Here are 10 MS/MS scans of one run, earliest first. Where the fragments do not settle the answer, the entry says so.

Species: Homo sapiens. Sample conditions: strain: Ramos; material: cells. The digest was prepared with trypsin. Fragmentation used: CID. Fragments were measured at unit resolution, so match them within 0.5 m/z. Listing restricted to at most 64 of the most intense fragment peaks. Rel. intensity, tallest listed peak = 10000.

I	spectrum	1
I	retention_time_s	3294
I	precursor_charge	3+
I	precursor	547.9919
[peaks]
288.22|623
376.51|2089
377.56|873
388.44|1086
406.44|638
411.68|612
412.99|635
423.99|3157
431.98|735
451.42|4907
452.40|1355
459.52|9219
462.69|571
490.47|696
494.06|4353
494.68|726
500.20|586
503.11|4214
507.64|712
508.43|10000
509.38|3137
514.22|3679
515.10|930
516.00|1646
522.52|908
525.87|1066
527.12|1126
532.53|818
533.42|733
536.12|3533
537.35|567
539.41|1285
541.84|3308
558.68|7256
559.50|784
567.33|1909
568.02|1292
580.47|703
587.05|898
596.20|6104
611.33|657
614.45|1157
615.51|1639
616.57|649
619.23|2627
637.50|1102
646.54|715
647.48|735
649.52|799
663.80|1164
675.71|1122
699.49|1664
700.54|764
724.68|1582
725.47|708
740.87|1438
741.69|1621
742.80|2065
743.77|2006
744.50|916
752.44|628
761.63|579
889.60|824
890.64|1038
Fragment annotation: y1 451.42, y2 508.43, y3 637.50, b1 406.44, b4 699.49, b5++ 423.99, b6++ 459.52, b7++ 503.11, b8++ 567.33, b9++ 596.20, y2-H2O 490.47, b7-H2O++ 494.06, b8-H2O++ 558.68, b9-H2O++ 587.05, precursor-H2O+++ 541.84, y1 13C 452.40, y2 13C 509.38, b4 13C 700.54
Peptide call: [TMTpro]-TPPVFASEGK[TMTpro] isolated at M+1
How sure: very strong
Alternative assignments: nothing close

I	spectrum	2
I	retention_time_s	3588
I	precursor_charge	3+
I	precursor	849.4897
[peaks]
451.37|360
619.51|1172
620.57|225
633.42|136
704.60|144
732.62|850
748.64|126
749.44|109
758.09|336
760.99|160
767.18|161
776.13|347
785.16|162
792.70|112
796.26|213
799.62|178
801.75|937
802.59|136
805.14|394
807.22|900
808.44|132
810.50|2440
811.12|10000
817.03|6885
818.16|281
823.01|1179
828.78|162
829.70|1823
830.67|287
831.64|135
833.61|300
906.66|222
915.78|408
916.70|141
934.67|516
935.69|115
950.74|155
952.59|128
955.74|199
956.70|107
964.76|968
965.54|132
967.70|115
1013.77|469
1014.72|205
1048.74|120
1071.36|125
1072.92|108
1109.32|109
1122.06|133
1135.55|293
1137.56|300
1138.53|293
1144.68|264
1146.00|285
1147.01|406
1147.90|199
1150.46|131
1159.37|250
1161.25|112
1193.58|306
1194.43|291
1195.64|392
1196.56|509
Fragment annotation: y1 451.37, y3 619.51, y4 732.62, y5 829.70, y9++ 807.22, b5 833.61, b6 934.67, b9++ 776.13, b12++ 964.76, y9-H3PO4++ 758.09, b10-H3PO4++ 810.50, b12-H3PO4++ 915.78, a6 906.66, precursor-H3PO4+++ 817.03, y3 13C 620.57, y5 13C 830.67, b6 13C 935.69
Peptide call: [TMTpro]-TLNAETPK[TMTpro]SS[Phospho]PLPAK[TMTpro]
How sure: moderate
Alternative assignments: [TMTpro]-TLNAETPK[TMTpro]S[Phospho]SPLPAK[TMTpro] [very weak]

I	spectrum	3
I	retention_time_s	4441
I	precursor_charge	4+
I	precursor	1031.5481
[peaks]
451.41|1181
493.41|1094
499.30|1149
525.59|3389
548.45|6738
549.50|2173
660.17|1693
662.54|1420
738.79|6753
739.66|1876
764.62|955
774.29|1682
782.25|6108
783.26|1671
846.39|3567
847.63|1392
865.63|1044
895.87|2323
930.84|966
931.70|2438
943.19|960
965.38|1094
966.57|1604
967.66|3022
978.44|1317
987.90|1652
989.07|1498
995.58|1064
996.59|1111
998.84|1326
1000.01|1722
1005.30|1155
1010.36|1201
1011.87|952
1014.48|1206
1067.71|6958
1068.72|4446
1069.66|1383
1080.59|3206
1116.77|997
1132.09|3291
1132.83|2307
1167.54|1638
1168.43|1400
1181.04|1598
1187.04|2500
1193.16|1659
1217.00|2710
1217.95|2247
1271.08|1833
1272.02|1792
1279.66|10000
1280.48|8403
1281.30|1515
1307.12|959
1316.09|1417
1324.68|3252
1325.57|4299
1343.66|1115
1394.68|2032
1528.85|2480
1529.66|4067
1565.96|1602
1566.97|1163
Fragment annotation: y1 451.41, y2 548.45, y4 764.62, y11++ 738.79, y13++ 846.39, y15++ 931.70, y18++ 1080.59, y20++ 1181.04, y22++ 1279.66, y23++ 1343.66, y24++ 1394.68, y27++ 1528.85, b2 493.41, b7 966.57, b8 1067.71, b20++ 1132.09, b21++ 1167.54, b22++ 1217.00, b24++ 1324.68, y5 or b6 865.63, b29++ or b13 1565.96, y2 13C 549.50, b8 13C 1068.72
Peptide call: [TMTpro]-STPSTSTTPTATQPTSLGQLAVQSPGQSNQTTN[Deamidated]PK[TMTpro]
How sure: very weak
Alternative assignments: [TMTpro]-STPSTSTTPTATQPTSLGQLAVQSPGQSNQTTNPK[TMTpro] isolated at M+1 [very weak]; [TMTpro]-STPSTSTTPTATQPTSLGQ[Deamidated]LAVQSPGQSNQTTNPK[TMTpro] [very weak]; [TMTpro]-STPSTSTTPTATQPTSLGQLAVQSPGQ[Deamidated]SNQTTNPK[TMTpro] [very weak]

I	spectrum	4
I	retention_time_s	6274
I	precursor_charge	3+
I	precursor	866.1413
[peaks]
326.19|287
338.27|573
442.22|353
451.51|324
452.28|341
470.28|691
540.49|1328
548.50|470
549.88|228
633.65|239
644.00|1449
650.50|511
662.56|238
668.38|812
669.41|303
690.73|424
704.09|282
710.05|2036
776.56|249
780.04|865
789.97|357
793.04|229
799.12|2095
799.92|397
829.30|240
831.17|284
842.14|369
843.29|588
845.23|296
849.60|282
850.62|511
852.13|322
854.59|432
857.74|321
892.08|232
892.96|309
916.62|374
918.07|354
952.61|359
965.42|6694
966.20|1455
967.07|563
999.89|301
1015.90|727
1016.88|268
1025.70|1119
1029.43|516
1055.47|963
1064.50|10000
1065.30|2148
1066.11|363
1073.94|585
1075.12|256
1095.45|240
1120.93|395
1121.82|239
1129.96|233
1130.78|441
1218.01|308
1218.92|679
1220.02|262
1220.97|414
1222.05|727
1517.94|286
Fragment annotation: y2 338.27, y6++ 540.49, y11++ 789.97, y14++ 916.62, y15++ 965.42, y15+++ 644.00, y16++ 1015.90, y17++ 1064.50, y17+++ 710.05, y19+++ 780.04, b5 470.28, b7 668.38, b16 1517.94, b5-H2O 452.28, y20+++ or b17-H2O++ 799.12, y17-H2O++ or y17-NH3++ 1055.47, b7 13C 669.41
Peptide call: DSGPLPTPPGVSLLGEPPK[TMTpro]DYR
How sure: strong
Alternative assignments: nothing close

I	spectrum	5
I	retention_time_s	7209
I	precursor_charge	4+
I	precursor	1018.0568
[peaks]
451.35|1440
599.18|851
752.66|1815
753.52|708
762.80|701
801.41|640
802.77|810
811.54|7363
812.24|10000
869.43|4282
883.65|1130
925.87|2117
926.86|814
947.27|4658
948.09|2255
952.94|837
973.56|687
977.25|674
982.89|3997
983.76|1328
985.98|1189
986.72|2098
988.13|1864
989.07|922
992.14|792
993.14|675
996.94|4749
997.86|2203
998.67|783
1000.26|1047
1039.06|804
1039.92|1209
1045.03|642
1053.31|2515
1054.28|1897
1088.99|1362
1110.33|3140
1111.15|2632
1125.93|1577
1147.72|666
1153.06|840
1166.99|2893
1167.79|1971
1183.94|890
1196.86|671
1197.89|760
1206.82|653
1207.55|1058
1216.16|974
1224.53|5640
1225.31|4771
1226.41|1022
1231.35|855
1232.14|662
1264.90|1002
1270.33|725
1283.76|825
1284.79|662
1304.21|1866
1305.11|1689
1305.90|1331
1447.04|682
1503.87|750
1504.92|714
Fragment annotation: y1 451.35, y2 883.65, y3 996.94, y4 1125.93, y5 1196.86, y5++ 599.18, y10++ 811.54, y11++ 869.43, y12++ 925.87, y13++ 982.89, y15++ 1088.99, b9 1503.87, b9++ 752.66, b12++ 947.27, b14++ 1053.31, b15++ 1110.33, b16++ 1166.99, b17++ 1224.53, b26+++ 1206.82, y3 13C 997.86, b9 13C 1504.92
Peptide call: [TMTpro]-TDREYQEYNPYEVLNLDPGATVAEIK[TMTpro]K[TMTpro] isolated at M+1
How sure: weak
Alternative assignments: [TMTpro]-TDREYQEYN[Deamidated]PYEVLNLDPGATVAEIK[TMTpro]K[TMTpro] [weak]; [TMTpro]-TDREYQEYNPYEVLN[Deamidated]LDPGATVAEIK[TMTpro]K[TMTpro] [very weak]; [TMTpro]-TDREYQ[Deamidated]EYNPYEVLNLDPGATVAEIK[TMTpro]K[TMTpro] [very weak]

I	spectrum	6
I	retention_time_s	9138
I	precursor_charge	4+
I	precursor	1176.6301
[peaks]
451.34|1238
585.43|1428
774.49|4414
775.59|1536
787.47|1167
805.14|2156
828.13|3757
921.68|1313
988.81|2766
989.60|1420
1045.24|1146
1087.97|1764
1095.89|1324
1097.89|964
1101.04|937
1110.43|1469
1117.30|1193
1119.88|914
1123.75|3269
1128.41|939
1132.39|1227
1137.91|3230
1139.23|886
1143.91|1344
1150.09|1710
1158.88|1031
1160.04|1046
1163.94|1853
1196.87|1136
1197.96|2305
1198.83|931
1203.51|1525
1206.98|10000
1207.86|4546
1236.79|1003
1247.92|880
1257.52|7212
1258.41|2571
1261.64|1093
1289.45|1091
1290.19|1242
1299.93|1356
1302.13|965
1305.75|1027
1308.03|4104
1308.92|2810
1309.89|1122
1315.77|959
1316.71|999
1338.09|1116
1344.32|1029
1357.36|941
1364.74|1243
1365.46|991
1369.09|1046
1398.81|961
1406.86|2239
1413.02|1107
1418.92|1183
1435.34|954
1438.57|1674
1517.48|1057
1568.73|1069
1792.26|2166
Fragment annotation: y1 451.34, y14++ 1101.04, y15++ 1158.88, y16++ 1206.98, y17++ 1257.52, y18++ 1308.03, y19++ 1364.74, y20++ 1438.57, b4 774.49, b8 1196.87, b17++ 1095.89, b22++ 1338.09, b4 13C 775.59
Peptide call: [TMTpro]-ENIIPLLVTSNSDQFLTTPDGDEK[TMTpro]DITQDN[Deamidated]SELK[TMTpro]
How sure: weak
Alternative assignments: [TMTpro]-ENIIPLLVTSNSDQFLTTPDGDEK[TMTpro]DITQ[Deamidated]DNSELK[TMTpro] [very weak]; [TMTpro]-ENIIPLLVTSNSDQFLTTPDGDEK[TMTpro]DITQDNSELK[TMTpro] isolated at M+1 [very weak]

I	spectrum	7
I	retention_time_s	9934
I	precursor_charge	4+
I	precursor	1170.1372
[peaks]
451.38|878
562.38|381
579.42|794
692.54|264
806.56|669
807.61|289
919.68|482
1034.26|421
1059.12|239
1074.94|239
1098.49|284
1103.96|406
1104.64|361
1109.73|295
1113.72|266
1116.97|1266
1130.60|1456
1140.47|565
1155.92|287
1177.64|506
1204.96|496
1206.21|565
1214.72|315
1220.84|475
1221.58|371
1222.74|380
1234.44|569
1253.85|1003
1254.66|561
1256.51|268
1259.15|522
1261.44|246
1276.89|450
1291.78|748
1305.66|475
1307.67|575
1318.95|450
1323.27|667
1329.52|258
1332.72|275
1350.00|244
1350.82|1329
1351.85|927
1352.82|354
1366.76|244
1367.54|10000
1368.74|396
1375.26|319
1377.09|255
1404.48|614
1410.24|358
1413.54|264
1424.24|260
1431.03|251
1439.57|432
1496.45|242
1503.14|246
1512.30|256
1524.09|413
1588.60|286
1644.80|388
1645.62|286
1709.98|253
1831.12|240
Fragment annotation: y1 451.38, y2 579.42, y3 692.54, y4 806.56, y5 919.68, y17++ 1350.00, b8 1222.74, b9 1350.82, b19++ 1307.67, b22++ 1644.80, b29+++ 1367.54, y2-NH3 562.38, y7-NH3 1130.60, b9-H2O 1332.72, y4 13C 807.61, b9 13C 1351.85
Peptide call: [TMTpro]-MTQNDSQLQPIQYQYQDN[Deamidated]IK[TMTpro]ELELEVINLQK[TMTpro]
How sure: very weak
Alternative assignments: [TMTpro]-MTQNDSQLQPIQYQYQ[Deamidated]DNIK[TMTpro]ELELEVINLQK[TMTpro] [very weak]; [TMTpro]-MTQNDSQLQPIQYQYQDNIK[TMTpro]ELELEVINLQK[TMTpro] isolated at M+1 [very weak]; [TMTpro]-MTQNDSQLQPIQYQ[Deamidated]YQDNIK[TMTpro]ELELEVINLQK[TMTpro] [very weak]

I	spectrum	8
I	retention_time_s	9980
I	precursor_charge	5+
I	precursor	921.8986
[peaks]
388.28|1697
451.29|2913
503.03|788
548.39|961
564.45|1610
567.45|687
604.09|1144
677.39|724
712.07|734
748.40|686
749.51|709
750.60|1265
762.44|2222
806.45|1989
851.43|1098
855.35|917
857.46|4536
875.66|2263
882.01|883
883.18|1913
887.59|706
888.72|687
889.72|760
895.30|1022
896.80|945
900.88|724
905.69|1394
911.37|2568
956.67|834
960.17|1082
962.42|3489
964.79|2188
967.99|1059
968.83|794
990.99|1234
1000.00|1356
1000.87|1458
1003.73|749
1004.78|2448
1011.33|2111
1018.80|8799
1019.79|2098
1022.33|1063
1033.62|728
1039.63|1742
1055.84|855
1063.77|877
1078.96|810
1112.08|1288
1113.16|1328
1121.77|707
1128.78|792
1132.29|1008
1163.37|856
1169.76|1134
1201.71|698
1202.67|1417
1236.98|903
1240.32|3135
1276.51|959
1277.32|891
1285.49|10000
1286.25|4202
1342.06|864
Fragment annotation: y1 451.29, y2 564.45, y3 750.60, y4 887.59, y5 1000.87, y9++ 712.07, y12++ 883.18, y13++ 956.67, y16++ 1121.77, y16+++ 748.40, y18++ 1236.98, y19++ 1285.49, y19+++ 857.46, y20++ 1342.06, b4 762.44, b5 875.66, b6 1004.78, b6++ 503.03, b7++ 567.45, b10++ 905.69, b11++ 962.42, b12++ 1018.80, b26+++ 1202.67
Peptide call: [TMTpro]-QLSEIEEEDK[TMTpro]LLPTEDQSFNDLAHDVIHWIK[TMTpro] isolated at M+1
How sure: very strong
Alternative assignments: nothing close

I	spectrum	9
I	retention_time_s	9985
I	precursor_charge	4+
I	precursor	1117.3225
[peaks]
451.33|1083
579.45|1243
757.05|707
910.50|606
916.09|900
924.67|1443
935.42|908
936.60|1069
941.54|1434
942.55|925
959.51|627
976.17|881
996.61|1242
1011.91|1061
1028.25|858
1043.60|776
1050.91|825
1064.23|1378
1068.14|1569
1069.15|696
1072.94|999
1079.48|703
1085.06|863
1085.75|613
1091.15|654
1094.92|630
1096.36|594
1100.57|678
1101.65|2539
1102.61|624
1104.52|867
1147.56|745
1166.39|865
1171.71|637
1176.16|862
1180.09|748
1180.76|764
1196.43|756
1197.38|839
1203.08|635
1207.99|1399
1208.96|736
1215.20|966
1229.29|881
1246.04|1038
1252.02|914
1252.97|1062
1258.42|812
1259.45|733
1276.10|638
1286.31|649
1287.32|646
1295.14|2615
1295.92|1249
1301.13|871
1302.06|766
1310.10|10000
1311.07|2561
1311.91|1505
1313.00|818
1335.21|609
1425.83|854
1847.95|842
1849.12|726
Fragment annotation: y1 451.33, y2 579.45, y5 936.60, y8 1207.99, y15++ 976.17, y16++ 1011.91, y17++ 1068.14, y22++ 1310.10, b5 941.54, b6 1101.65, b9 1425.83, b10++ 757.05, b13 1847.95, b18++ 1166.39, b20++ 1258.42, y18-H2O++ 1094.92, b13++ or b5-NH3 924.67, b5 13C 942.55, b6 13C 1102.61, y8 13C 1208.96, b13 13C 1849.12
Peptide call: [TMTpro]-EVNYMC[Carbamidomethyl]PLNSDGYPDSLALANNSTLTIGTIDEIQK[TMTpro] isolated at M+1
How sure: strong
Alternative assignments: nothing close

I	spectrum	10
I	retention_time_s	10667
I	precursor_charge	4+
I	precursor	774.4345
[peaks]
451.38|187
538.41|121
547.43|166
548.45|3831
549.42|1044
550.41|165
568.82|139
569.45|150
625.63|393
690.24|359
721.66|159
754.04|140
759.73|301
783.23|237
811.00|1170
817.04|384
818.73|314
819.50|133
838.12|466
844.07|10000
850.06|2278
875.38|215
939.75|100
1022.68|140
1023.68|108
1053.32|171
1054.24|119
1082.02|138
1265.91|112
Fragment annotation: y2 548.45, b10++ 625.63, b13++ 818.73, b14++ 875.38, y2 13C 549.42
Peptide call: [TMTpro]-ASLDSMLGGLEQELQDLGIATVPK[TMTpro] isolated at M+1
How sure: weak
Alternative assignments: nothing close